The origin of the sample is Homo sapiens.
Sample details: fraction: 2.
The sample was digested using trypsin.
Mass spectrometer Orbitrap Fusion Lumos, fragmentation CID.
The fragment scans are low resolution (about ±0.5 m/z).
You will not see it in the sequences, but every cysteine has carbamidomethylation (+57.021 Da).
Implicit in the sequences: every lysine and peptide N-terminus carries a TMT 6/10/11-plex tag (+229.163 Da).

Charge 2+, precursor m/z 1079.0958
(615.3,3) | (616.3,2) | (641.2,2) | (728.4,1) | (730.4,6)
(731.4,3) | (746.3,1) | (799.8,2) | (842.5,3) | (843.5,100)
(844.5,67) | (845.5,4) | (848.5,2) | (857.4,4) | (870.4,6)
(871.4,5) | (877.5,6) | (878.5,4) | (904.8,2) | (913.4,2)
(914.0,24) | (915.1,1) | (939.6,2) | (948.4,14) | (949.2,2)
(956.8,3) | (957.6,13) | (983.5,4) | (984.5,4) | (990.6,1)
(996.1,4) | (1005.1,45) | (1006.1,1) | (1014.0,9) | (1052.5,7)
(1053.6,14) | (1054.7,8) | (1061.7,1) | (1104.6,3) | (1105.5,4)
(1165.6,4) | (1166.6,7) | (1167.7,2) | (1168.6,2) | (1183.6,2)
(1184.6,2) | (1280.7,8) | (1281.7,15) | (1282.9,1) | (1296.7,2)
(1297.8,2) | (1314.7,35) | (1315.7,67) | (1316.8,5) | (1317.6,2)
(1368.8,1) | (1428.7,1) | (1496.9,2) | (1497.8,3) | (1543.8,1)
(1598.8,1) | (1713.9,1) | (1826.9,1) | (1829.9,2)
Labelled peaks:
877.5: y8
1104.6: y10
1314.7: y12
615.3: b5
730.4: b6
843.5: b7
1053.6: b9
1280.7: b11
1496.9: b13
1297.8: y12-NH3
616.3: b5 iso1
731.4: b6 iso1
844.5: b7 iso1
878.5: y8 iso1
1054.7: b9 iso1
Sequences that fit:
1) VGSAADIPINISETDLSLL, probability 90%
Mods: only the fixed ones | Formula: C92[13C]4H162N21[15N]O33 | Mass error: -0.4 ppm | Explained intensity: 47% | Bonds covered: 6 of 18 | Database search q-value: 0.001 | Protein match: Filamin-A (FLNA, P21333) | Residues: 1965-1983 | Taxon: Homo sapiens | Specificity: one end was not made by the enzyme | Order not fixed by the main ion series: V1-A5, P8-I9, N10-I11, S12-E13, T14-L19